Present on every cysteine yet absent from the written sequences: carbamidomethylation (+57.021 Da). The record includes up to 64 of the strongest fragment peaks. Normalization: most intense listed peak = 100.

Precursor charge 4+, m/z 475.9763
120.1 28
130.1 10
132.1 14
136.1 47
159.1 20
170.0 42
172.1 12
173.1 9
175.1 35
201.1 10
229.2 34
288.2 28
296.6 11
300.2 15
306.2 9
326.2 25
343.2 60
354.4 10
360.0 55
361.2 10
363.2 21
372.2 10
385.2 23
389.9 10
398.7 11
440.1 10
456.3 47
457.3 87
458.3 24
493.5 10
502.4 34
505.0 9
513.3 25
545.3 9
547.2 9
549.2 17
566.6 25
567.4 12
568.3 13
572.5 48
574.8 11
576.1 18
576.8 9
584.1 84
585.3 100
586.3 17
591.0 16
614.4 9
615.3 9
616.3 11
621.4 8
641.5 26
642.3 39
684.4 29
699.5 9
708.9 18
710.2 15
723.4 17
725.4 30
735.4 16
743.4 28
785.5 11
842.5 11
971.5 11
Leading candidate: WRNYDYNRFEPGQR
Confidence: high
Chemical formula: C85H117N27O24
Monoisotopic mass: 1899.8765 Da
Precursor mass error: -0.2 ppm
Share of listed intensity explained: 39%
Cleavages seen: 7 of 13
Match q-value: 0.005
Stretches of unproven order: N3-Y4, N7-F9, E10-Q13
Peak assignments: 120.1 immonium F; 136.1 immonium Y; 159.1 immonium W; 172.1 b2^2; 175.1 y1; 229.2 b3^2 or y4^2; 326.2 b2-NH3; 343.2 b2; 457.3 y4 or b3; 502.4 y8^2; 568.3 y5-H2O; 572.5 y13^3; 584.1 y9^2; 586.3 y5; 641.5 y10^2; 735.4 b5

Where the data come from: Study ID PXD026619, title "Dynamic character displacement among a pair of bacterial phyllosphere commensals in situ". The study's record names Rhizobium sp. Leaf68 and Sphingomonas sp. Leaf257. Cleavage enzyme: trypsin. Note that the data were acquired on Orbitrap Fusion with HCD fragmentation. Fragments were measured at unit resolution, so match them within 0.5 m/z.